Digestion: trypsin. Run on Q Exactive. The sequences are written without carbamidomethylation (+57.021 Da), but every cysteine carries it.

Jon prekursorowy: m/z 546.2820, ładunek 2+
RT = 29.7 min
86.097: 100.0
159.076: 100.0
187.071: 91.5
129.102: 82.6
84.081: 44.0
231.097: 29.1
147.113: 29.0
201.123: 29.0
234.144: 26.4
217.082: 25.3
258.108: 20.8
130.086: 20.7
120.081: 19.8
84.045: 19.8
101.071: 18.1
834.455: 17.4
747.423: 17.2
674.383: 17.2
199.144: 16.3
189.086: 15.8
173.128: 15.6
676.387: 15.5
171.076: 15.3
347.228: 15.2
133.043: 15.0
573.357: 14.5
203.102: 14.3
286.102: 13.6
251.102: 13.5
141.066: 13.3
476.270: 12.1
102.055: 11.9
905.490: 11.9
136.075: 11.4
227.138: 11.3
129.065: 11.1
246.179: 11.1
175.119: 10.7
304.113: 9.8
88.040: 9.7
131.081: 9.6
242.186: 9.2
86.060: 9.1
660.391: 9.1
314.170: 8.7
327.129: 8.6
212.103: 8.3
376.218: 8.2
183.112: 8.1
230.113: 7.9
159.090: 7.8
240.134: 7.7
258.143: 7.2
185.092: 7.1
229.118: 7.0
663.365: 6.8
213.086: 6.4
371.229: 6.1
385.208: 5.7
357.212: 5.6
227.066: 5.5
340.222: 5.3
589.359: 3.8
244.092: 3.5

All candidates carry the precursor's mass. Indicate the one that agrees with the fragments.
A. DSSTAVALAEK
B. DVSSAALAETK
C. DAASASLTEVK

The answer is C.

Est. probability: 99%
Matched peaks: 147.113 y1, 246.179 y2, 476.270 y4, 589.359 y5, 676.387 y6, 747.423 y7, 834.455 y8, 905.490 y9, 187.071 b2, 258.108 b3, 129.102 y1-H2O, 130.086 y1-NH3, 357.212 y3-H2O, 327.129 b4-H2O, 88.040 a1, 159.076 a2, 230.113 a3, 173.128 int(SL-CO), 183.112 int(SL-H2O), 201.123 int(SL), 203.102 int(TE-CO), 213.086 int(TE-H2O), 229.118 int(EV), 231.097 int(TE), 84.045 imm. E-H2O, 84.081 imm. K-NH3, 86.097 imm. L/I, 102.055 imm. E